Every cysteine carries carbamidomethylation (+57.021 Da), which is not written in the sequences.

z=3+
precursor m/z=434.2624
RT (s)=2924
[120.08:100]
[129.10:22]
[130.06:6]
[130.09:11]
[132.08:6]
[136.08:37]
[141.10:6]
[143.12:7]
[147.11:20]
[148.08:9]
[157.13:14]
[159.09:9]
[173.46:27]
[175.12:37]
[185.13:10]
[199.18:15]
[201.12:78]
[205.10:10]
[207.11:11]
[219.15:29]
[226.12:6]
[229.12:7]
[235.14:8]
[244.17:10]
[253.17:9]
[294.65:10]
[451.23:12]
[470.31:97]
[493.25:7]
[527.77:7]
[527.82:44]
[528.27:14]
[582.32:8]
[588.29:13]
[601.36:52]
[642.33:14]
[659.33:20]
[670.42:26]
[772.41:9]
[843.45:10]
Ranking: {"VFDLRPTAIIR": "99%"}
Mods: none; Precursor mass error: -0.7 ppm; Bonds covered: 5 of 10; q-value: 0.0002; Residues whose order the peaks leave open: L4-R5, P6-I10
Peak annotations: 120.08 (F immonium) | 470.31 (y8++) | 201.12 (int. DL-CO) | 601.36 (y10++) | 527.82 (y9++) | 175.12 (y1+) | 219.15 (a2+) | 670.42 (y6+) | 157.13 (int. AI-CO) | 185.13 (int. AI) | 229.12 (int. DL)

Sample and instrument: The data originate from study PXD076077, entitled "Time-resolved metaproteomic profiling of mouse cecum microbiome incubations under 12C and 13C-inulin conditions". Cecal microbial cells incubated anaerobically at 37 °C in 10-fold diluted Gifu medium with 4 g/l inulin or U-13C-inulin; proteins trypsin-digested; label-free DDA LC-MS/MS on Orbitrap Fusion. The proteins had been digested by trypsin. These are HCD spectra acquired on Orbitrap Fusion.